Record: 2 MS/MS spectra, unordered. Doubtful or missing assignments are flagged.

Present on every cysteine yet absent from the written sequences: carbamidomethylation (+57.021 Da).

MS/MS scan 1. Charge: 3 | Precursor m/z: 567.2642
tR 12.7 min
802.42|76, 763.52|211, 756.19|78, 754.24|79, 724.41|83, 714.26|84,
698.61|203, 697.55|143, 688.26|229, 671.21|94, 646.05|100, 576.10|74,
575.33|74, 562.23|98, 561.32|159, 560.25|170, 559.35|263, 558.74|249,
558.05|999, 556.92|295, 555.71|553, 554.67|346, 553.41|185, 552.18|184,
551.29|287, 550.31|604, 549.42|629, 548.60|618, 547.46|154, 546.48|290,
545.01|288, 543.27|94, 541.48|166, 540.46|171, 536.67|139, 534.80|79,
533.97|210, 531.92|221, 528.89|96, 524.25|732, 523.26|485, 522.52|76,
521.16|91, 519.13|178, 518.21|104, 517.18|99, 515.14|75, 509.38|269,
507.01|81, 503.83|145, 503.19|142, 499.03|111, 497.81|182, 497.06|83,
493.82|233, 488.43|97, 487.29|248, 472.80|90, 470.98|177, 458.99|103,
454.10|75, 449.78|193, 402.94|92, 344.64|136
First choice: SSPSGPSNPSNPSVEEK - 0.90
Modifications: none
Protein's organism: Homo sapiens
Fragment annotation:
802.42|76 y7, 763.52|211 y15++, 756.19|78 n/a, 754.24|79 n/a, 724.41|83 n/a, 714.26|84 b8,
698.61|203 n/a, 697.55|143 n/a, 688.26|229 y6, 671.21|94 n/a, 646.05|100 n/a, 576.10|74 n/a,
575.33|74 n/a, 562.23|98 n/a, 561.32|159 n/a, 560.25|170 n/a, 559.35|263 n/a, 558.74|249 n/a,
558.05|999 n/a, 556.92|295 n/a, 555.71|553 b12++, 554.67|346 n/a, 553.41|185 n/a, 552.18|184 n/a,
551.29|287 n/a, 550.31|604 n/a, 549.42|629 n/a, 548.60|618 n/a, 547.46|154 n/a, 546.48|290 n/a,
545.01|288 n/a, 543.27|94 n/a, 541.48|166 n/a, 540.46|171 n/a, 536.67|139 n/a, 534.80|79 n/a,
533.97|210 n/a, 531.92|221 n/a, 528.89|96 n/a, 524.25|732 n/a, 523.26|485 n/a, 522.52|76 n/a,
521.16|91 n/a, 519.13|178 n/a, 518.21|104 n/a, 517.18|99 n/a, 515.14|75 n/a, 509.38|269 n/a,
507.01|81 b11++, 503.83|145 n/a, 503.19|142 n/a, 499.03|111 n/a, 497.81|182 n/a, 497.06|83 n/a,
493.82|233 y9++, 488.43|97 n/a, 487.29|248 n/a, 472.80|90 n/a, 470.98|177 n/a, 458.99|103 n/a,
454.10|75 n/a, 449.78|193 b10++, 402.94|92 n/a, 344.64|136 n/a

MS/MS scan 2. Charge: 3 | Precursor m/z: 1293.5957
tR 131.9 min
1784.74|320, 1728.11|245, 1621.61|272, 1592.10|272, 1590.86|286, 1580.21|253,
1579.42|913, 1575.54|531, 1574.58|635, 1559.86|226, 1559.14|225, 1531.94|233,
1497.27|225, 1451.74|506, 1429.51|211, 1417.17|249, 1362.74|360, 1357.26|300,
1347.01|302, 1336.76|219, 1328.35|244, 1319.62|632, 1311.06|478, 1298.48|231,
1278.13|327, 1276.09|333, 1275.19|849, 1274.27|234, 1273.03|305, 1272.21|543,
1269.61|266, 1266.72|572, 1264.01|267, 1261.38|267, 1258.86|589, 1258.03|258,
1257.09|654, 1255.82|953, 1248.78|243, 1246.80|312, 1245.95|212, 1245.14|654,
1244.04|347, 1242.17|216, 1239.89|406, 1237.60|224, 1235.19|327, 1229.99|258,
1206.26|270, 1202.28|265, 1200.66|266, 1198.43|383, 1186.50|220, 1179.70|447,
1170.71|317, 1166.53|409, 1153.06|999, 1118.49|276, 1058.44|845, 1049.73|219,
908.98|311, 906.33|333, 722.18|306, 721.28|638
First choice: DKVSLTCM[Oxidation]ITDFFPEDITVEWQWNGQPAENYK at M+1 - 0.75
Fragment annotation:
1784.74|320 b30++, 1728.11|245 b29++, 1621.61|272 n/a, 1592.10|272 n/a, 1590.86|286 n/a, 1580.21|253 n/a,
1579.42|913 b26++, 1575.54|531 b13 iso1, 1574.58|635 b13, 1559.86|226 n/a, 1559.14|225 n/a, 1531.94|233 n/a,
1497.27|225 n/a, 1451.74|506 n/a, 1429.51|211 b23++, 1417.17|249 n/a, 1362.74|360 n/a, 1357.26|300 y22++,
1347.01|302 n/a, 1336.76|219 b22++, 1328.35|244 n/a, 1319.62|632 n/a, 1311.06|478 n/a, 1298.48|231 n/a,
1278.13|327 n/a, 1276.09|333 n/a, 1275.19|849 n/a, 1274.27|234 n/a, 1273.03|305 n/a, 1272.21|543 n/a,
1269.61|266 n/a, 1266.72|572 n/a, 1264.01|267 b21-NH3++ or b21-H2O++, 1261.38|267 n/a, 1258.86|589 n/a, 1258.03|258 n/a,
1257.09|654 n/a, 1255.82|953 n/a, 1248.78|243 n/a, 1246.80|312 n/a, 1245.95|212 n/a, 1245.14|654 n/a,
1244.04|347 n/a, 1242.17|216 n/a, 1239.89|406 n/a, 1237.60|224 n/a, 1235.19|327 n/a, 1229.99|258 n/a,
1206.26|270 y10, 1202.28|265 n/a, 1200.66|266 n/a, 1198.43|383 n/a, 1186.50|220 n/a, 1179.70|447 b20++,
1170.71|317 n/a, 1166.53|409 n/a, 1153.06|999 n/a, 1118.49|276 n/a, 1058.44|845 n/a, 1049.73|219 n/a,
908.98|311 n/a, 906.33|333 y8, 722.18|306 y6 iso1, 721.28|638 y6

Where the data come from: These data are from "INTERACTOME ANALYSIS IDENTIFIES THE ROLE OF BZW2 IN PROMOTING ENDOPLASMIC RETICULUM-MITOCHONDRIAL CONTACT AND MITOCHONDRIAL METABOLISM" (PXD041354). The sample was taken from Homo sapiens. Sample details: strain: HEK293; material: cells; genotype: stable BZW2 expression; extract: anti-FLAG immunoprecipitation. The protease used was trypsin. MS2 spectra: CID, acquired on Orbitrap Fusion. Fragment masses are of low resolution, good to about 0.5 m/z.